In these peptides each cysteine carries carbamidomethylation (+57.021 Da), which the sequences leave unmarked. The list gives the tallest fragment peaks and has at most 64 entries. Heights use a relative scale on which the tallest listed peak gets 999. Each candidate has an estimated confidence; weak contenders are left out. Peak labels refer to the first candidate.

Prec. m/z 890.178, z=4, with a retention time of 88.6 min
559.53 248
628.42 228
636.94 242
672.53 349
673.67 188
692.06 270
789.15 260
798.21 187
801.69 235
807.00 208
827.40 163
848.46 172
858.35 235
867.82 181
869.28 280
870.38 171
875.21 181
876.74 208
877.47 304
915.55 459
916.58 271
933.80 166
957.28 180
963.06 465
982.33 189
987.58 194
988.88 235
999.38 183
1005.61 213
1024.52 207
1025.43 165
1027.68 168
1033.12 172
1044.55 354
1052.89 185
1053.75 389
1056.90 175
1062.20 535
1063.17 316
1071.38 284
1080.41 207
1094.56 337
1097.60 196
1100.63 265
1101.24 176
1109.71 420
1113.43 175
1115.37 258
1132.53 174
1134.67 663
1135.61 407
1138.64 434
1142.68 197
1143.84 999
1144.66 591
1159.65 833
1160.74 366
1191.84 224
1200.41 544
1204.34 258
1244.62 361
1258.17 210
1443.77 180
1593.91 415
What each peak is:
m/z 559.53: y5
m/z 636.94: y11^2
m/z 672.53: y6
m/z 673.67: y6 iso1
m/z 801.69: y7
m/z 876.74: y16^2
m/z 915.55: y8
m/z 916.58: y8 iso1
m/z 987.58: b9-H2O
m/z 1005.61: b9
m/z 1024.52: b18-H2O^2
m/z 1044.55: y9
m/z 1062.20: b19^2
m/z 1115.37: y29^3
m/z 1134.67: b20-H2O^2 or b10-H2O
m/z 1142.68: y10-NH3
m/z 1143.84: b20^2
m/z 1159.65: y10
m/z 1160.74: y10 iso1
m/z 1200.41: b21^2
m/z 1443.77: b25^2
Candidate peptides:
- LTSEEFNAIFTFYDKDGSGYIDENELDALLK	high, 90%
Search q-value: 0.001 | From protein: Calretinin (Calb2, Q08331) | Species: Mus musculus

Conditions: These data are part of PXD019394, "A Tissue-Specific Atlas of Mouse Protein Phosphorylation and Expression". The sample material stems from Mus musculus. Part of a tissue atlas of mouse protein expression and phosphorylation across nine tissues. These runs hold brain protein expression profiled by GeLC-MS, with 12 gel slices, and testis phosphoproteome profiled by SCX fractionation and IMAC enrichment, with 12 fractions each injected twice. Tissue protein extracts separated by SDS-PAGE (65 µg), gel slices digested in-gel with trypsin; phosphopeptides enriched by SCX fractionation and IMAC; LC-MS/MS on LTQ-Velos-Orbitrap. Enzyme: trypsin. Ions fragmented via CID. MS2 resolution: low (0.5 m/z tolerance).